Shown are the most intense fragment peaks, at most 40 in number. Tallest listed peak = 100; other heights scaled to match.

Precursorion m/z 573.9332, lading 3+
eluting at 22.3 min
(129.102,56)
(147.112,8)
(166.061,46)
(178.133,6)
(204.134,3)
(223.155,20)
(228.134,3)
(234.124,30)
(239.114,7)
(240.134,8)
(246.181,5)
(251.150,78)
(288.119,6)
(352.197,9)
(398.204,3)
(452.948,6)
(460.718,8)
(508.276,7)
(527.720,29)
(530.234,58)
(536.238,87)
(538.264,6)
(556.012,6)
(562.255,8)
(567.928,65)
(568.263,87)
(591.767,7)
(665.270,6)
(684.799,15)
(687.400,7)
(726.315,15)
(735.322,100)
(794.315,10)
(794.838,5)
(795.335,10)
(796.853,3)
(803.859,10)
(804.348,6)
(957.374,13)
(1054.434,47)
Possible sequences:
#1 IHTGEKPYAC(cam)GQC(cam)AK 90%
PTMs: carbamidomethylation on C10 and carbamidomethylation on C13
Molecular formula: C72H114N22O23S2
Calculated monoisotopic mass: 1718.7869 Da
Precursor mass error: -5.3 ppm
Source protein: Zinc finger protein 835 (ZNF835, Q9Y2P0)
Location: 327-341
Species: Homo sapiens
Precursor neutral mass: 1718.778 Da
Order taken from the database: G4-E5, A9-A14
Interpreted peaks: 129.102 y1-H2O, 147.112 y1, 223.155 a2, 239.114 internal-HT, 251.150 b2, 352.197 b3, 527.720 y9++, 536.238 y14+++, 538.264 b5, 567.928 precursor-H2O+++, 568.263 precursor-NH3+++, 591.767 y10++, 684.799 y12++, 726.315 y13-H2O++, 735.322 y13++, 794.315 y7, 794.838 y14-H2O++, 795.335 y14-NH3++, 803.859 y14++, 957.374 y8, 1054.434 y9

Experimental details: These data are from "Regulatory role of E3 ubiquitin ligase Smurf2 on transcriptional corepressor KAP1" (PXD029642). Taxon: Homo sapiens. The study asks how the E3 ubiquitin ligase SMURF2 binds, ubiquitinates and regulates the transcriptional corepressor KAP1. FLAG-KAP1 was co-expressed in HEK293T cells with wild-type SMURF2, catalytically inactive SMURF2 (CG) or an empty MYC vector. FLAG-KAP1 complexes were immunoprecipitated and analysed by mass spectrometry to define the KAP1 interactome and its ubiquitination. Conditions of this sample: strain: HEK293T; material: cells; genotype: FLAG-KAP1 overexpression. Cleavage enzyme: trypsin. Acquisition: HCD on Q Exactive.